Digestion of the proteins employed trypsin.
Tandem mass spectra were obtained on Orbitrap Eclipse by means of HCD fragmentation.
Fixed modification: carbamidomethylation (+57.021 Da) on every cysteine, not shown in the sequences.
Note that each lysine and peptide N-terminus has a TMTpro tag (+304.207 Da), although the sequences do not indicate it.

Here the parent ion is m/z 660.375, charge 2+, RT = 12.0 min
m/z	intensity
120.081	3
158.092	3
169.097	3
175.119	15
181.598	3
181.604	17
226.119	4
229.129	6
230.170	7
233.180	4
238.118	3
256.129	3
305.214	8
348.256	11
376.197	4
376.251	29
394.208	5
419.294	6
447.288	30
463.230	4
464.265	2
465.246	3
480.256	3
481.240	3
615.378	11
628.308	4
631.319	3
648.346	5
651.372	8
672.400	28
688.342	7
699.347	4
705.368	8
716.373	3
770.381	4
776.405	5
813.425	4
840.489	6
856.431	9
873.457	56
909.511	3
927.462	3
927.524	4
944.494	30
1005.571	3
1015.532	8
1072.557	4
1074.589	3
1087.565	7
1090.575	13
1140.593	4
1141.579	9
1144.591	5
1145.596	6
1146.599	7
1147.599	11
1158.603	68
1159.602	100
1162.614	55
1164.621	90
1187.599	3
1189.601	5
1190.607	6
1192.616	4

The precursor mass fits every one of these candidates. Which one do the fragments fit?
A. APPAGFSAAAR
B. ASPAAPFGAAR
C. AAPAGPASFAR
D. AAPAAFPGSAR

C - AAPAGPASFAR. Series b and y, matched ions: 4 for A, 4 for B, 14 for C and 9 for D.

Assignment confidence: 99%
What each peak is: 175.119 = y1+, 480.256 = y4+, 648.346 = y6+, 705.368 = y7+, 776.405 = y8+, 873.457 = y9+, 944.494 = y10+, 376.251 = b1+, 447.288 = b2+, 615.378 = b4+, 672.400 = b5+, 840.489 = b7+, 927.524 = b8+, 1074.589 = b9+, 158.092 = y1-NH3+, 229.129 = y2-NH3+, 376.197 = y3-NH3+, 463.230 = y4-NH3+, 631.319 = y6-NH3+, 688.342 = y7-NH3+, 856.431 = y9-NH3+, 927.462 = y10-NH3+, 909.511 = b8-H2O+, 348.256 = a1+, 419.294 = a2+, 651.372 = precursor-H2O++, 226.119 = int(PAG), 238.118 = int(PAS-H2O), 256.129 = int(PAS), 394.208 = int(PAGPA), 481.240 = int(PAGPAS), 120.081 = F immonium, 305.214 = intact tag